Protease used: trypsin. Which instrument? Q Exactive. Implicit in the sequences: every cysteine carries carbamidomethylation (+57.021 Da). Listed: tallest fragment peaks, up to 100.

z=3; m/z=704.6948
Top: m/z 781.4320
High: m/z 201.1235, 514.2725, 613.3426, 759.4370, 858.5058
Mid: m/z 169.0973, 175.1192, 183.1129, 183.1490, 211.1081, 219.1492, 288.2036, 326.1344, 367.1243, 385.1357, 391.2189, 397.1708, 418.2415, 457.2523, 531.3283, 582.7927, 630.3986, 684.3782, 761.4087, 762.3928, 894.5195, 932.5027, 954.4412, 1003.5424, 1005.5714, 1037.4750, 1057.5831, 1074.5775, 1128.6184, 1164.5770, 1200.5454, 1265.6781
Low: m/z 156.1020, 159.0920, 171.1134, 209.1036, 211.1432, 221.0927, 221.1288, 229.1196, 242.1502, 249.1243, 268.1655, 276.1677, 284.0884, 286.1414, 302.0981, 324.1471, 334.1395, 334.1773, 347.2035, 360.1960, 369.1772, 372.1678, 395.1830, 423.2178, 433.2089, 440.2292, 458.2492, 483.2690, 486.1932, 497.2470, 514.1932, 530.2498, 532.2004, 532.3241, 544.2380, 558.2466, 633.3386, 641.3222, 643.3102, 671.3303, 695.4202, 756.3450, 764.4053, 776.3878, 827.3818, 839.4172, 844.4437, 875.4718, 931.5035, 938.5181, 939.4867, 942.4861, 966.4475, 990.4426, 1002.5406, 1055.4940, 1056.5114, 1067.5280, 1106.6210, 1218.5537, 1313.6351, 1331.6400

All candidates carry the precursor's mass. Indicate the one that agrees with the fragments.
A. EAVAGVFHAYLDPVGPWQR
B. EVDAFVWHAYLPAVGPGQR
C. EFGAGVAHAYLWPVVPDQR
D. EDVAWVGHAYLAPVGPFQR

B (EVDAFVWHAYLPAVGPGQR).

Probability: 99%
Assignments:
781.4320: y8
514.2725: y5
201.1235: a2
613.3426: y6
684.3782: y7
175.1192: y1
1128.6184: y11
169.0973: int. PA
391.2189: y8 2+
457.2523: y4
326.1344: b3-H2O
1057.5831: y10
397.1708: b4-H2O
1037.4750: b9-H2O
1200.5454: b10-H2O
211.1081: b2-H2O
1265.6781: y12
894.5195: y9
183.1490: int. LP-CO
229.1196: b2
159.0920: immonium W
395.1830: int. WHA
544.2380: b5-H2O
334.1395: int. DAF
324.1471: int. WH
966.4475: b8-H2O
633.3386: y12 2+
1218.5537: b10
433.2089: int. VDAF
268.1655: int. PAV
211.1432: int. LP
1055.4940: b9
209.1036: int. HA
643.3102: b6-H2O
497.2470: y5-NH3
764.4053: y8-NH3
1313.6351: b11-H2O
942.4861: y17 2+
440.2292: y4-NH3
423.2178: int. VWH
334.1773: y7-NH3 2+
249.1243: y5-NH3 2+
171.1134: int. AV
372.1678: int. HAY
360.1960: y3
1331.6400: b11
286.1414: int. VDA
558.2466: int. WHAY